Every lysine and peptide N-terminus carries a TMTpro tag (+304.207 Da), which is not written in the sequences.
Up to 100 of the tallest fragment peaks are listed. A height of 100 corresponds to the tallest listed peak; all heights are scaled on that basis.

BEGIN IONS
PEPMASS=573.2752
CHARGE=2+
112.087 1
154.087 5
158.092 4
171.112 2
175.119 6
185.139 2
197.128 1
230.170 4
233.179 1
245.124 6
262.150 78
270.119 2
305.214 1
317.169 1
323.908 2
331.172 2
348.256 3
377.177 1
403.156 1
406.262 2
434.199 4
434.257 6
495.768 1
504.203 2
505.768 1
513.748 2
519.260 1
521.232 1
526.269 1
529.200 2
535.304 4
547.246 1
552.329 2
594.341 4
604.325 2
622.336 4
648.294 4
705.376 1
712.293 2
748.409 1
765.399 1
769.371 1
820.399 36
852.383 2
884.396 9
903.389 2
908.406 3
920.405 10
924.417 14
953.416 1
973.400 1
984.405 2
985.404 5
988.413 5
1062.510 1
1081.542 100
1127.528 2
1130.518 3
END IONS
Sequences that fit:
#1 ETSM(+15.99)DSR, 0.99
Mods: oxidation on M4
Formula: C38[13C]7H77N11[15N]2O19S
Calculated mass: 1144.5355 Da
Matched intensity: 47%
Cleavages seen: 6 of 6
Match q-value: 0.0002
Protein's organism: Mus musculus
Measured neutral mass: 1144.536 Da
Residues whose order the peaks leave open: none
Matched peaks: 175.119 (y1) | 262.150 (y2) | 377.177 (y3) | 712.293 (y6) | 434.257 (b1) | 535.304 (b2) | 622.336 (b3) | 769.371 (b4) | 884.396 (b5) | 158.092 (y1-NH3) | 245.124 (y2-NH3) | 547.246 (y5-CH4SO) | 648.294 (y6-CH4SO) | 604.325 (b3-H2O) | 705.376 (b4-CH4SO) | 820.399 (b5-CH4SO) | 953.416 (b6-H2O) | 406.262 (a1) | 594.341 (a3) | 112.087 (Imm-R-NH3) | 305.214 (cleaved tag)

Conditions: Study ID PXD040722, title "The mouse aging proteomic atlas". This one is from Mus musculus. Sample conditions: strain: C57BL/6J; genotype: wild type; mixed in run: ages 6, 15, 24 and 30 months. Digestion protease: trypsin. Acquisition instrument: Orbitrap Fusion Lumos.